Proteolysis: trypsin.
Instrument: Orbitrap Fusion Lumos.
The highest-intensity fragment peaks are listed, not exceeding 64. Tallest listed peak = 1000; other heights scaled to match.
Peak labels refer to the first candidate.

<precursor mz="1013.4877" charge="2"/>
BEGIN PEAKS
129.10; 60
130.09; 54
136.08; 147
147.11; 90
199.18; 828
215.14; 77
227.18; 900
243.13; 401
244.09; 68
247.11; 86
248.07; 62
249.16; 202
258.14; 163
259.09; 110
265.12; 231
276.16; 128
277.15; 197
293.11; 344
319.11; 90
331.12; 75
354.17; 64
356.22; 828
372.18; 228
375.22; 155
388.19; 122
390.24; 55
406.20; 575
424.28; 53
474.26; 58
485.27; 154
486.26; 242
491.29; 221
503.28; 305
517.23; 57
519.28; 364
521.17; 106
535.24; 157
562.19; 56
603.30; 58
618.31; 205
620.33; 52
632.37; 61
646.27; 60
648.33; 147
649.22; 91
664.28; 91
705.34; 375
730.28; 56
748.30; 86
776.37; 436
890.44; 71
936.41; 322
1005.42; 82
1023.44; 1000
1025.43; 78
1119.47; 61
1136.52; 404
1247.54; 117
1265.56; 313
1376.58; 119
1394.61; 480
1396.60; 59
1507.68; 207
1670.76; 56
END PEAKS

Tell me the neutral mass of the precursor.
2024.961 Da = 2 × (m/z − 1.00728).

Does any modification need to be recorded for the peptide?
Affirmative: carbamidomethylation on C10.

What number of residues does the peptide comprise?
17 residues in total.

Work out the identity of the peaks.
y1 +K = 147.11, y2 +E = 276.16, y3 +V = 375.22, y4 +Q = 503.28, y5 +D = 618.31, y6 +S = 705.34, y7 +A = 776.37, y8 +C[Carbamidomethyl] = 936.41, y9 +S = 1023.44, y10 +I = 1136.52, y11 +E = 1265.56, y12 +E = 1394.61, y13 +I = 1507.68, y14 +Y = 1670.76, b2 +LL = 227.18, b3 +E = 356.22, b4 +Y = 519.28, b5 +I = 632.37, b7 +EE = 890.44, y1-H2O = 129.10, y1-NH3 = 130.09, y2-H2O = 258.14, y4-H2O = 485.27, y4-NH3 = 486.26, y9-H2O = 1005.42, y12-H2O = 1376.58, a2 = 199.18, a4 = 491.29, LE-CO internal = 215.14, LE internal = 243.13, DQ internal = 244.09, SC[Carbamidomethyl] internal = 248.07, YI-CO internal = 249.16, EE internal = 259.09, EY-CO internal = 265.12, YI internal = 277.15, EY internal = 293.11, SC[Carbamidomethyl]A internal = 319.11, SDQ internal = 331.12, IEE-H2O internal = 354.17, IEE internal = 372.18, LEY-H2O internal = 388.19, LEY internal = 406.20, EYIE internal = 535.24, imm(Y) = 136.08

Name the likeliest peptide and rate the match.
{"LLEYIEEISC[Carbamidomethyl]ASDQVEK": 0.99}

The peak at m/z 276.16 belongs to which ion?
The annotation at m/z 276.16 is y2, which stands for the last 2 residues (EK), charge 1+.

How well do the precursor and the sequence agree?
The deviation from the calculated m/z of 1013.4879 is -0.2 ppm.

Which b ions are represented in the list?
b2, b3, b4, b5 and b7.

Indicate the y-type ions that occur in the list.
y1, y2, y3, y4, y5, y6, y7, y8, y9, y10, y11, y12, y13 and y14.